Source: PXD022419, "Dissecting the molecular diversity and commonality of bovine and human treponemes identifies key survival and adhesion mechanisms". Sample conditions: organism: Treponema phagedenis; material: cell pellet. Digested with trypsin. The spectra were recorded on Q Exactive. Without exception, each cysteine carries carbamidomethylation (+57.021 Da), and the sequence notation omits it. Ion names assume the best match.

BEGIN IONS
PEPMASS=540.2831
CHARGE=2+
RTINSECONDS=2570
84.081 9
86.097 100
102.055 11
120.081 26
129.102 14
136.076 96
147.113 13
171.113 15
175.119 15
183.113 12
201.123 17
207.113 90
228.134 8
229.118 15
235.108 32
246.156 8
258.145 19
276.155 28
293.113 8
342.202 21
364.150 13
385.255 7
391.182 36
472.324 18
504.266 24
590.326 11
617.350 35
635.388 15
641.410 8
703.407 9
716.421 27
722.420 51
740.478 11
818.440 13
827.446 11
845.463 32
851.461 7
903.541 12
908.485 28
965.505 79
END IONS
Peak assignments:
  147.11 y_1
  276.16 y_2
  391.18 y_3
  504.27 y_4
  617.35 y_5
  716.42 y_6
  845.46 y_7
  235.11 b_2
  364.15 b_3
  129.10 y_1-H2O
  258.15 y_2-H2O
  827.45 y_7-H2O
  207.11 a_2
  201.12 internal-EV-CO
  229.12 internal-EV
  293.11 internal-YE
  342.20 internal-EVL
  84.08 imm. K-NH3
  86.10 imm. L/I
  102.06 imm. E
  136.08 imm. Y
Match: AYEVLIDEK (near certain, 99%)
Mods: none; Chemical formula: C49H78N10O17; Monoisotopic mass: 1078.5546 Da; Error: -2.8 ppm; Explained intensity: 65%; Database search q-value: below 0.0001; From protein: Chaperone protein DnaJ (dnaJ, A0A0B7GUY6); Residues: 53-61; Measured neutral mass: 1078.552 Da
Probable second peptide in the scan: LGGESYLIAR/2 at m/z 539.80, with b_2 171.11, y_1 175.12, b_3 228.13, y_2 246.16, y_4 472.32, y_5 635.39, y_6 722.42, y_7 851.46, y_8 908.49, y_9 965.51